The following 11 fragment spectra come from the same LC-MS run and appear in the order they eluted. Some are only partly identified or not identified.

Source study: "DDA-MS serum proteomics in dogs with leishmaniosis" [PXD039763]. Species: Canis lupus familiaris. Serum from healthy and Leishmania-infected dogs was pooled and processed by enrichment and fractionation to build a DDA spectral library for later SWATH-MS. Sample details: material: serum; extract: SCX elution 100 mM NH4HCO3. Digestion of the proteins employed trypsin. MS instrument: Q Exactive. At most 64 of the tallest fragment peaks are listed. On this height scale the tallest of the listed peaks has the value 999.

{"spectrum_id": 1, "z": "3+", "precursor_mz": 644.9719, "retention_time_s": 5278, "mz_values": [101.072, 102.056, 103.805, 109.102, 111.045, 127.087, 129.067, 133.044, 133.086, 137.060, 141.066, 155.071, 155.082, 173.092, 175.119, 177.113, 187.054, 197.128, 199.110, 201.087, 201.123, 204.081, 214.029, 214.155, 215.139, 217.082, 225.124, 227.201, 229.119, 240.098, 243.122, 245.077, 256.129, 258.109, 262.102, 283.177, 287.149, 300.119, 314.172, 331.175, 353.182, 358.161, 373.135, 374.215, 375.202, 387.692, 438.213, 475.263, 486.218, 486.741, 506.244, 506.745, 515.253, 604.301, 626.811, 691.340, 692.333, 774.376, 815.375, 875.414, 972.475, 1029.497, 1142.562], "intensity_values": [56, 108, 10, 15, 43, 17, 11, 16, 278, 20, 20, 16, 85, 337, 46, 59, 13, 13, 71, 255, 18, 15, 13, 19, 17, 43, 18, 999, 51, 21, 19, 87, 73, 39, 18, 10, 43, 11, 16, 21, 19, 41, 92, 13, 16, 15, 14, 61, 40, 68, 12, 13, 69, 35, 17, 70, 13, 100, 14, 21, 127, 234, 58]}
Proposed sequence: [Carbamidomethyl]-AELDEQLGPMTSETQAR, 30%; else AELD[Carbamidomethyl]EQLGPMTSETQAR, 5%; else anything else, 65%
Same sequence; the site is what is uncertain.
Peak identities, assuming the first: 101.07 (a1); 102.06 (imm. E); 129.07 (b1); 175.12 (y1); 240.10 (b2-H2O); 258.11 (b2); 353.18 (b3-H2O); 374.22 (y3); 387.69 (y7-H2O 2+); 475.26 (y4); 486.22 (b4); 604.30 (y5); 691.34 (y6); 774.38 (y7-H2O)

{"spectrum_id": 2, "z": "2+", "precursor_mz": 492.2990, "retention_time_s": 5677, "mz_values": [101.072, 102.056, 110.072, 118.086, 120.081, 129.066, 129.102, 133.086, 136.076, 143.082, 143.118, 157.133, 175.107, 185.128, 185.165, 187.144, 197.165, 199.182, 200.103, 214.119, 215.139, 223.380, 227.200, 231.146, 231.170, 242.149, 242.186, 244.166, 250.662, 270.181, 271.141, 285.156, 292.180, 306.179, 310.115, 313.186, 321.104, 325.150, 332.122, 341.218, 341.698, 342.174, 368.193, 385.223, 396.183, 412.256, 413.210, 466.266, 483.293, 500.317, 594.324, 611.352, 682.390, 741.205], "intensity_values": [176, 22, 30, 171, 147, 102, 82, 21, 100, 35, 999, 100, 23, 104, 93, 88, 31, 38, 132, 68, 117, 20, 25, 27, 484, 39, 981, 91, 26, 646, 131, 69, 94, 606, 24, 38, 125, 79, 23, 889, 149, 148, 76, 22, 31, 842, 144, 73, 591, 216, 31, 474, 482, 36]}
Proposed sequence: [Carbamidomethyl]-LVAAAQAALV, 75%; else anything else, 25%
Peak identities: 101.07 (imm. Q); 118.09 (y1); 143.08 (AA internal); 143.12 (a1); 157.13 (AL-CO internal); 185.13 (AL internal); 200.10 (AQ internal); 214.12 (AAA internal); 231.17 (y2); 242.15 (VAA internal); 242.19 (a2); 270.18 (b2); 271.14 (AAQ internal); 313.19 (VAAA internal); 341.22 (b3); 412.26 (b4); 483.29 (b5); 594.32 (b6-NH3); 611.35 (b6); 682.39 (b7)

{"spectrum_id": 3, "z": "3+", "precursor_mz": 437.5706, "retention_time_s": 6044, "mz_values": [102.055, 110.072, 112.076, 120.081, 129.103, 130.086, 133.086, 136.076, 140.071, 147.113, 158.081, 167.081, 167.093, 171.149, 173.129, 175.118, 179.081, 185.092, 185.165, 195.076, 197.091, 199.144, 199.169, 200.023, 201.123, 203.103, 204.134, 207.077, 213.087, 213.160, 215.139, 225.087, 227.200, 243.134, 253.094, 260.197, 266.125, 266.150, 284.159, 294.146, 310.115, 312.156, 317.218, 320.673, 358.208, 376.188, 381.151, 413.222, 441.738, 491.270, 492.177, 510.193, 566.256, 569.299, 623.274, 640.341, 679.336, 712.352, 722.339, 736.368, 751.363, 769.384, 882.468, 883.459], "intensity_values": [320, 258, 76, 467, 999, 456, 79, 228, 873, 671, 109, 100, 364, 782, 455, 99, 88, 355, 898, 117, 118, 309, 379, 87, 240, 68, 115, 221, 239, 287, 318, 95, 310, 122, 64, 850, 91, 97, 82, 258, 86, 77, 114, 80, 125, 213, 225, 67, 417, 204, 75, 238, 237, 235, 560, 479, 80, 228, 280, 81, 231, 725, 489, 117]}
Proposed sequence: ETVVLEAH[Carbamidomethyl]DLK, 60%; else ETVVLEAHD[Carbamidomethyl]LK, 15%; else anything else, 25%
Same sequence; the site is what is uncertain.
Peak identities, assuming the first: 102.06 (a1); 110.07 (imm. H); 129.10 (y1-H2O); 130.09 (y1-NH3); 147.11 (y1); 203.10 (a2); 213.09 (b2-H2O); 260.20 (y2); 312.16 (b3-H2O); 320.67 (y5 2+); 376.19 (y6-H2O 2+); 381.15 (AH[Carbamidomethyl]D internal); 441.74 (y7 2+); 491.27 (y8 2+); 510.19 (EAH[Carbamidomethyl]D internal); 569.30 (y4); 640.34 (y5); 769.38 (y6); 882.47 (y7)

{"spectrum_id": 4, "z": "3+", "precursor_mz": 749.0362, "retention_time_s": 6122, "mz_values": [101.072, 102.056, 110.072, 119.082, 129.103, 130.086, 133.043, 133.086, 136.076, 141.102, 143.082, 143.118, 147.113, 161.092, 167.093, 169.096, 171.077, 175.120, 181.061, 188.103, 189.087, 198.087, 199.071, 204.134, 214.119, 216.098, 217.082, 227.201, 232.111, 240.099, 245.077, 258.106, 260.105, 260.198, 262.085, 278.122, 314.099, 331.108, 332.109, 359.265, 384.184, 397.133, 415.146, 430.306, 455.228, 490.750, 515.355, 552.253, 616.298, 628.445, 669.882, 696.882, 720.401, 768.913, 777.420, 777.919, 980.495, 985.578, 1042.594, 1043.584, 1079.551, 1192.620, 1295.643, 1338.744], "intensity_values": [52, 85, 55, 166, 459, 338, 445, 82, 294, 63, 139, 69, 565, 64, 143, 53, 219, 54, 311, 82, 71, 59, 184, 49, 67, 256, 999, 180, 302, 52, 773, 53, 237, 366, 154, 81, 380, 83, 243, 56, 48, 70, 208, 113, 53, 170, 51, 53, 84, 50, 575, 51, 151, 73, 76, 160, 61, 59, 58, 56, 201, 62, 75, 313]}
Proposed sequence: DESTC[Carbamidomethyl]VNTPAQGH[Carbamidomethyl]YVVAVIK, 70%; else anything else, 30%
Peak identities: 101.07 (imm. Q); 102.06 (imm. E); 110.07 (imm. H); 129.10 (y1-H2O); 130.09 (y1-NH3); 133.04 (imm. C(cam)); 136.08 (imm. Y); 141.10 (PA-CO internal); 147.11 (y1); 161.09 (ST-CO internal); 169.10 (PA internal); 171.08 (ST-H2O internal); 188.10 (NT-CO internal); 189.09 (ST internal); 198.09 (NT-H2O internal); 214.12 (VN internal); 216.10 (NT internal); 217.08 (a2); 232.11 (C[Carbamidomethyl]V-CO internal); 245.08 (b2); 260.11 (C[Carbamidomethyl]V internal); 260.20 (y2); 262.09 (TC[Carbamidomethyl] internal); 314.10 (b3-H2O); 332.11 (b3); 359.27 (y3); 415.15 (b4-H2O); 430.31 (y4); 628.45 (y6); 669.88 (y12 2+); 720.40 (y13 2+); 768.91 (y14-NH3 2+); 777.42 (y14 2+); 985.58 (y8); 1042.59 (y9); 1338.74 (y12)

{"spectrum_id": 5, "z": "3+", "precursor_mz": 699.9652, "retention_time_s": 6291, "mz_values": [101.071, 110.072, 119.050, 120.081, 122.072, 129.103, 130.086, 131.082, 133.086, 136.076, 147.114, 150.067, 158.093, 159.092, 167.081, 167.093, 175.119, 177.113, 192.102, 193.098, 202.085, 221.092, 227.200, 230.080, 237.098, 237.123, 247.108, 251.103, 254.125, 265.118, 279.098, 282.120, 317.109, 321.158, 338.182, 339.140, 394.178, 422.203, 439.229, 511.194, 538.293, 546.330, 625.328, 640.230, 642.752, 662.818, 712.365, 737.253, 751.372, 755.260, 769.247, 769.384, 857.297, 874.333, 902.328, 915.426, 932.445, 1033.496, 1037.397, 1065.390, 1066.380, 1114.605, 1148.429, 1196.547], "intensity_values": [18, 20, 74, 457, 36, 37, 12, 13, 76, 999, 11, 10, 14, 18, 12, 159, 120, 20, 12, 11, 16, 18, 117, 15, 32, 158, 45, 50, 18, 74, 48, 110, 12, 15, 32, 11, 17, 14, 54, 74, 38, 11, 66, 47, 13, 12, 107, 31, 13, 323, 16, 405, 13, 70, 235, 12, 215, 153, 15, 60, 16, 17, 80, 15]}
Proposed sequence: H[Carbamidomethyl]SGGDEDFYTYGSSVTYR, 50%; else [Carbamidomethyl]-HSGGDEDFYTYGSSVTYR, 20%; else anything else, 30%
Same sequence; the site is what is uncertain.
Peak identities, assuming the first: 110.07 (imm. H); 120.08 (imm. F); 136.08 (imm. Y); 158.09 (y1-NH3); 167.09 (a1); 175.12 (y1); 193.10 (YG-CO internal); 221.09 (YG internal); 237.12 (YT-CO internal); 247.11 (YT-H2O internal); 254.13 (a2); 265.12 (YT internal); 282.12 (b2); 317.11 (SGGD internal); 321.16 (y2-NH3); 338.18 (y2); 339.14 (b3); 422.20 (y3-NH3); 439.23 (y3); 511.19 (b5); 538.29 (y4); 625.33 (y5); 640.23 (b6); 712.37 (y6); 737.25 (b7-H2O); 751.37 (y7-H2O); 755.26 (b7); 769.38 (y7); 874.33 (a8); 902.33 (b8); 915.43 (y8-NH3); 932.45 (y8); 1033.50 (y9); 1037.40 (a9); 1065.39 (b9); 1148.43 (b10-H2O); 1196.55 (y10)

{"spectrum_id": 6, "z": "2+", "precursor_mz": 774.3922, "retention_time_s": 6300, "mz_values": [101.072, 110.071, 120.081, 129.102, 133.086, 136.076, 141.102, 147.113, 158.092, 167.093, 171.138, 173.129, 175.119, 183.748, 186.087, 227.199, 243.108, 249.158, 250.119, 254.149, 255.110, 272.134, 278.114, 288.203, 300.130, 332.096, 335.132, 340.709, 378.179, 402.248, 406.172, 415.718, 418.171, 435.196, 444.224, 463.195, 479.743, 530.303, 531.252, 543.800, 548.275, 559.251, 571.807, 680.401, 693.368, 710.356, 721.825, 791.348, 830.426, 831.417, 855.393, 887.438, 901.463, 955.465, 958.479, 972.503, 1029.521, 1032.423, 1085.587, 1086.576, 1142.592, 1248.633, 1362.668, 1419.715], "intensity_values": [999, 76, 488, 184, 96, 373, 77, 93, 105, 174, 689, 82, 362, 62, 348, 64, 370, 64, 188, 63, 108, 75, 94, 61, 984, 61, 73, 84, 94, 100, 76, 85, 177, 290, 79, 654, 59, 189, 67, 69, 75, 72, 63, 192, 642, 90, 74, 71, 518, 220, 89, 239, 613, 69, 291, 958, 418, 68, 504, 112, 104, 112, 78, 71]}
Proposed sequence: [Carbamidomethyl]-AGNYLAAHYQNLR, 75%; else anything else, 25%
Peak identities: 101.07 (a1); 110.07 (imm. H); 136.08 (imm. Y); 158.09 (a2); 175.12 (y1); 186.09 (b2); 243.11 (QN internal); 250.12 (NY-CO internal); 272.13 (a3); 278.11 (NY internal); 288.20 (y2); 300.13 (b3); 402.25 (y3); 406.17 (YQN internal); 415.72 (y6 2+); 435.20 (a4); 463.20 (b4); 530.30 (y4); 559.25 (b5-NH3); 693.37 (y5); 710.36 (y12 2+); 830.43 (y6); 901.46 (y7); 955.47 (y8-NH3); 972.50 (y8); 1085.59 (y9); 1419.72 (y12)

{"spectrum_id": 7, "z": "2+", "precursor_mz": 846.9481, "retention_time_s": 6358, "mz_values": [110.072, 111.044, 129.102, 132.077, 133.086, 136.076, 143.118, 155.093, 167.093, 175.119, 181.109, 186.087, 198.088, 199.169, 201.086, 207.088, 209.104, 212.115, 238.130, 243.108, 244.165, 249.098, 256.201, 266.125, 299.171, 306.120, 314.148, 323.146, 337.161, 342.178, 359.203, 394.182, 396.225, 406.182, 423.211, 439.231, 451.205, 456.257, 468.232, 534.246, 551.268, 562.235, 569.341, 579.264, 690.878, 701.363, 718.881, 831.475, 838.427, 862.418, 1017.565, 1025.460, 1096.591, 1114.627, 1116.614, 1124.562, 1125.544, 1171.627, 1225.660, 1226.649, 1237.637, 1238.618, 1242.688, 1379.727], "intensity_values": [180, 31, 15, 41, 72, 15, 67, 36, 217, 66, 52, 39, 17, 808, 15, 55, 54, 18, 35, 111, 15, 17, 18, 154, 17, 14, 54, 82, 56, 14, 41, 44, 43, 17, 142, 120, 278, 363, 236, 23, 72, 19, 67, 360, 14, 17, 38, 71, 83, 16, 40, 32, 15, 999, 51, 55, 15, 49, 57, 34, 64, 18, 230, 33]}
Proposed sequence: [Carbamidomethyl]-GQAHQPSVYVLPPSR, 65%; else GQAH[Carbamidomethyl]QPSVYVLPPSR, 5%; else anything else, 30%
Same sequence; the site is what is uncertain.
Peak identities, assuming the first: 110.07 (imm. H); 136.08 (imm. Y); 175.12 (y1); 181.11 (AH-CO internal); 209.10 (AH internal); 238.13 (HQ-CO internal); 243.11 (b2); 266.13 (HQ internal); 314.15 (b3); 337.16 (QAH internal); 342.18 (y3-NH3); 359.20 (y3); 423.21 (a4); 439.23 (y4-NH3); 451.21 (b4); 456.26 (y4); 551.27 (a5); 562.24 (b5-NH3); 569.34 (y5); 579.26 (b5); 831.48 (y7); 838.43 (prec-NH3 2+); 862.42 (b8); 1017.57 (y9); 1114.63 (y10); 1124.56 (b10); 1225.66 (y11-NH3); 1237.64 (b11); 1242.69 (y11); 1379.73 (y12)

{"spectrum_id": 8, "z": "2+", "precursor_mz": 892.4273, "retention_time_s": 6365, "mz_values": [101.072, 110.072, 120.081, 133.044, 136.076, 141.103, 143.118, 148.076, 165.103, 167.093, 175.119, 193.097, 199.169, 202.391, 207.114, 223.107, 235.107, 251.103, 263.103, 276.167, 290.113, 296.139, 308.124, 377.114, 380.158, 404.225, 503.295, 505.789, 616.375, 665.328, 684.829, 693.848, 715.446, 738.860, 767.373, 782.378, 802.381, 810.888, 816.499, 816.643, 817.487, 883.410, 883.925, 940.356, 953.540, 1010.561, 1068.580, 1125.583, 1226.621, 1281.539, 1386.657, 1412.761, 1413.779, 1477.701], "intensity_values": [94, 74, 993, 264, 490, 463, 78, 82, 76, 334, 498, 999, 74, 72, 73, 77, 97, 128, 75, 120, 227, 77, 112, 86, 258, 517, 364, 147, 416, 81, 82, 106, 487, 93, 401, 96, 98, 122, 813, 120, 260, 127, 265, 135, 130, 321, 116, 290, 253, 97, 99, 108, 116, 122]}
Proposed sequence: YSFC[Carbamidomethyl]TDH[Carbamidomethyl]TVLVQTR, 75%; else anything else, 25%
Peak identities: 101.07 (imm. Q); 110.07 (imm. H); 120.08 (imm. F); 133.04 (imm. C(cam)); 136.08 (imm. Y); 175.12 (y1); 207.11 (SF-CO internal); 223.11 (a2); 235.11 (SF internal); 251.10 (b2); 276.17 (y2); 377.11 (C[Carbamidomethyl]TD internal); 380.16 (b3-H2O); 404.23 (y3); 503.30 (y4); 505.79 (y8 2+); 616.38 (y5); 684.83 (y11-H2O 2+); 693.85 (y11 2+); 715.45 (y6); 767.37 (y12 2+); 802.38 (y13-NH3 2+); 810.89 (y13 2+); 816.50 (y7); 883.41 (prec-H2O 2+); 883.93 (prec-NH3 2+); 1010.56 (y8); 1125.58 (y9); 1281.54 (b10); 1386.66 (y11)

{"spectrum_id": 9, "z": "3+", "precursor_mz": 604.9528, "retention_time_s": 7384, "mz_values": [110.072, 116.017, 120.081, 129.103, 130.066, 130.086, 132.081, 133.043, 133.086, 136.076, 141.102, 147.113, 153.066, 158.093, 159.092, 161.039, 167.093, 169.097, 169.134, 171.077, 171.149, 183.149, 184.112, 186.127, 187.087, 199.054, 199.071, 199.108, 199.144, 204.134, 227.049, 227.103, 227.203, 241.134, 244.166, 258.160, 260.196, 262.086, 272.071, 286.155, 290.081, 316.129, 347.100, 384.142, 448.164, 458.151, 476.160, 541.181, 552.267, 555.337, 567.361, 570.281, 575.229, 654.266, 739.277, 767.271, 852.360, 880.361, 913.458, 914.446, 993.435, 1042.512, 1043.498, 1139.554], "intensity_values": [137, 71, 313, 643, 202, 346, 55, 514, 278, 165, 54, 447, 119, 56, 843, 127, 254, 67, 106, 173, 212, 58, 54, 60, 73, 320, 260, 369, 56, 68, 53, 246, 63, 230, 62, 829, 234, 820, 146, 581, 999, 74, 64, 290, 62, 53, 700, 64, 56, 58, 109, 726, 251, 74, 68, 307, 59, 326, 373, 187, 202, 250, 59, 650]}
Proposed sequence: C[Carbamidomethyl]EWVVPEGC[Carbamidomethyl]EH[Carbamidomethyl]ILK, 70%; else anything else, 30%
Peak identities: 110.07 (imm. H); 129.10 (y1-H2O); 130.09 (y1-NH3); 133.04 (a1); 147.11 (y1); 159.09 (imm. W); 171.15 (VV-CO internal); 199.11 (PE-CO internal); 199.14 (VV internal); 227.10 (PE internal); 258.16 (WV-CO internal); 260.20 (y2); 262.09 (a2); 272.07 (b2-H2O); 286.16 (WV internal); 290.08 (b2); 316.13 (EW internal); 347.10 (EGC[Carbamidomethyl] internal); 448.16 (a3); 458.15 (b3-H2O); 476.16 (b3); 541.18 (GC[Carbamidomethyl]EH[Carbamidomethyl] internal); 567.36 (y4); 570.28 (y9 2+); 575.23 (b4); 913.46 (y7); 1139.55 (y9)

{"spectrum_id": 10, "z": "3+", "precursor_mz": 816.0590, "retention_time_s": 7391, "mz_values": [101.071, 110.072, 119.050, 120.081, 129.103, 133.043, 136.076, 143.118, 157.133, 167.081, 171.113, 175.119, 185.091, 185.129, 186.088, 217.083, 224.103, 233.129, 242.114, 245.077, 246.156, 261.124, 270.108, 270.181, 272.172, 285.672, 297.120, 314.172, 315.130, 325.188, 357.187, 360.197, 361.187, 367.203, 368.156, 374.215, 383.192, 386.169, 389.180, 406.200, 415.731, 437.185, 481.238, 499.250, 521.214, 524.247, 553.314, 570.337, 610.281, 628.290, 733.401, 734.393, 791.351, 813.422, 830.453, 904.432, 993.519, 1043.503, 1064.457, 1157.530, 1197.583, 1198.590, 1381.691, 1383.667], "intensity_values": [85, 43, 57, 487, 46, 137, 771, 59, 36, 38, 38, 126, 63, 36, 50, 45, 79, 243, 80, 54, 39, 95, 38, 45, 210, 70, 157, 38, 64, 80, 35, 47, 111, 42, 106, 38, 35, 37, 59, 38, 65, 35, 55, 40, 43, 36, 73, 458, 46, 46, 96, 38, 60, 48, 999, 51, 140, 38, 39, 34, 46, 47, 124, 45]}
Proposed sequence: EGQALEYLC[Carbamidomethyl]PSGFYPYPVQAR picked at isotope +1, 99%
Share of listed intensity explained: 82% | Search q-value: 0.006
Peak identities: 101.07 (imm. Q); 120.08 (imm. F); 133.04 (imm. C(cam)); 136.08 (imm. Y); 157.13 (AL-CO internal); 167.08 (PS-H2O internal); 175.12 (y1); 185.09 (PS internal); 185.13 (AL internal); 186.09 (GQ internal); 224.10 (PSG-H2O internal); 233.13 (YP-CO internal); 242.11 (PSG internal); 246.16 (y2); 261.12 (YP internal); 285.67 (y5 2+); 297.12 (b3-H2O); 314.17 (ALE internal); 315.13 (b3); 325.19 (PVQ internal); 357.19 (y3-NH3); 367.20 (y6 2+); 368.16 (b4-H2O); 374.22 (y3); 386.17 (b4); 389.18 (PSGF internal); 406.20 (LEY internal); 415.73 (y7 2+); 437.19 (YLC[Carbamidomethyl] internal); 481.24 (b5-H2O); 499.25 (b5); 553.31 (y5-NH3); 570.34 (y5); 610.28 (b6-H2O); 628.29 (b6); 733.40 (y6); 791.35 (b7); 813.42 (y7-NH3); 830.45 (y7); 904.43 (b8); 993.52 (y8); 1381.69 (y12)

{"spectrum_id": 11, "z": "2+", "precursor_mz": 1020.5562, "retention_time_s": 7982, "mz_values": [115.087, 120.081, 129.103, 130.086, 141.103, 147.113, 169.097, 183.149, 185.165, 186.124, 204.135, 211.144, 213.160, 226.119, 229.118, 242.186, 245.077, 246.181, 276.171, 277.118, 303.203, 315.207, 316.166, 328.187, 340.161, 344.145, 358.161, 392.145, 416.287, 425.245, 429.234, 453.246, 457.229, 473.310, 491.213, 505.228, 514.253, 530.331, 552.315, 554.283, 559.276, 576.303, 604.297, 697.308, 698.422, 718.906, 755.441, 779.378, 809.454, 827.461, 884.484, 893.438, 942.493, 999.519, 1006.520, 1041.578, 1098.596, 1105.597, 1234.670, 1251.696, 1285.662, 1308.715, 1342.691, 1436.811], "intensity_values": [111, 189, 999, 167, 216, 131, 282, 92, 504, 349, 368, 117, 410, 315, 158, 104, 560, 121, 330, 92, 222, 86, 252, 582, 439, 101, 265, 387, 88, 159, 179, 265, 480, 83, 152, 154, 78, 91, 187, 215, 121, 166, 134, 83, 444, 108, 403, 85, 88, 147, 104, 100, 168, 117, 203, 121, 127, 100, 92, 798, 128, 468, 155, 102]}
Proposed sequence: VLDEFK[Carbamidomethyl]PLVDEPQNLVK, 50%; else VLDEFKPLVD[Carbamidomethyl]EPQNLVK, 20%; else anything else, 30%
Same sequence; the site is what is uncertain.
Peak identities, assuming the first: 120.08 (imm. F); 129.10 (y1-H2O); 130.09 (y1-NH3); 147.11 (y1); 185.17 (a2); 213.16 (b2); 246.18 (y2); 328.19 (b3); 340.16 (PQN internal); 344.15 (VDE internal); 358.16 (LDE internal); 392.15 (DEF internal); 429.23 (a4); 453.25 (PQNL internal); 457.23 (b4); 473.31 (y4); 505.23 (LDEF internal); 552.32 (PQNLV internal); 554.28 (PLVDE internal); 576.30 (a5); 604.30 (b5); 698.42 (y6); 718.91 (y12 2+); 809.45 (y7-H2O); 827.46 (y7); 942.49 (y8); 1234.67 (y11-NH3); 1251.70 (y11); 1342.69 (b11); 1436.81 (y12)